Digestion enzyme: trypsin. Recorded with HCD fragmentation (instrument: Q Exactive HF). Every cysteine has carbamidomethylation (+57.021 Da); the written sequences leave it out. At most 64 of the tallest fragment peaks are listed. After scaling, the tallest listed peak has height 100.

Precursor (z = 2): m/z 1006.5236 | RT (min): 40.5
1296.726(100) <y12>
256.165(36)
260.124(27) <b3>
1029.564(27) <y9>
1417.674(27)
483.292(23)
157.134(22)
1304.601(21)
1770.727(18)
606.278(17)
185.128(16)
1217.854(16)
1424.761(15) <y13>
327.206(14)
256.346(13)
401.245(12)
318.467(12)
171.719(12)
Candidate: STAVDNQPAVTINVLQGER (0.60)